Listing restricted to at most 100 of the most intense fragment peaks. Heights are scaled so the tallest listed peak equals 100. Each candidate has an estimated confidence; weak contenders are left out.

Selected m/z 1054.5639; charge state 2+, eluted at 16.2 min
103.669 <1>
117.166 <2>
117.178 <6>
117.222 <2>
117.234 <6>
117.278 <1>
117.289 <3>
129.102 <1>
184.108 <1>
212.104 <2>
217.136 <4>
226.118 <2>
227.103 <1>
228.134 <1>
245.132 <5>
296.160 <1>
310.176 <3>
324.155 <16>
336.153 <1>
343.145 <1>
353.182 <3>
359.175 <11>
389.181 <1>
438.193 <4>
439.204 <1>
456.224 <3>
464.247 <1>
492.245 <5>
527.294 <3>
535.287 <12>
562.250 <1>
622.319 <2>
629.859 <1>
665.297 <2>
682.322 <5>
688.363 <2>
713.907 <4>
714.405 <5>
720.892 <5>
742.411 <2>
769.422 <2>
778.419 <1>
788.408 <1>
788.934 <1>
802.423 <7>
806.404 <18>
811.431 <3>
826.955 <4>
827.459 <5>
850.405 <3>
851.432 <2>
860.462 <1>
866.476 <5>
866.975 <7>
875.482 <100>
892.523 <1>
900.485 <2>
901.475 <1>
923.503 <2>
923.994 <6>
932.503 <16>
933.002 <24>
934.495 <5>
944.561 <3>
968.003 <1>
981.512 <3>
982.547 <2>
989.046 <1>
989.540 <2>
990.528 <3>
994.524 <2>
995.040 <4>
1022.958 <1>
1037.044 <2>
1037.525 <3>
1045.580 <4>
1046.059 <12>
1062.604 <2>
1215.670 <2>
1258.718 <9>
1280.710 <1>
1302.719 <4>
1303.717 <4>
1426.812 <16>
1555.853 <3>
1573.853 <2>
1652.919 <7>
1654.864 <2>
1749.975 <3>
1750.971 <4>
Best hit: MLNPPEPAPVKKPSSPQYK, probability 0.99
Formula: C96H154N24O27S; Bonds covered: 14 of 18; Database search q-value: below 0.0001; Protein's organism: Akkermansia muciniphila
Peak labels: y16++ at 875.482, y17++ iso1 at 933.002, y7 at 806.404, y13 at 1426.812, y17++ at 932.503, int(PPE) at 324.155, y4 at 535.287, p-NH3++ at 1046.059, b3 at 359.175, y11 at 1258.718, y15 at 1652.919, y16-NH3++ at 866.975, y17-NH3++ at 923.994, b2 at 245.132, y16-H2O++ at 866.476, int(PPEPA) at 492.245, y15++ iso1 at 827.459, b6 at 682.322, y13++ iso1 at 714.405, y8 at 934.495, b12 iso1 at 1303.717, b12 at 1302.719, y13++ at 713.907, y9-NH3 at 1045.580, a2 at 217.136, y15++ at 826.955, y16 iso1 at 1750.971, b4 at 456.224, y14 at 1555.853, y16 at 1749.975, y2 at 310.176, b18++ at 981.512, b8 at 850.405, b15 at 1573.853, y14-H2O++ at 769.422, y5 at 622.319, y17-H2O++ at 923.503, b6-NH3 at 665.297, y9 at 1062.604, y18++ iso1 at 989.540, int(PQ) at 226.118, int(NP) at 212.104, int(NP-CO) at 184.108, y11++ at 629.859, y14++ at 778.419, int(LN) at 228.134, y18++ at 989.046, int(PQY) at 389.181, int(PE) at 227.103, b4-NH3 at 439.204, y1-H2O at 129.102

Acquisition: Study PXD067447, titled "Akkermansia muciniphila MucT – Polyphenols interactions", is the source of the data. Source species: Akkermansia muciniphila ATCC BAA-835. The proteins were cleaved with trypsin. Peptides were fragmented with HCD and the spectra were recorded on Orbitrap Exploris 480.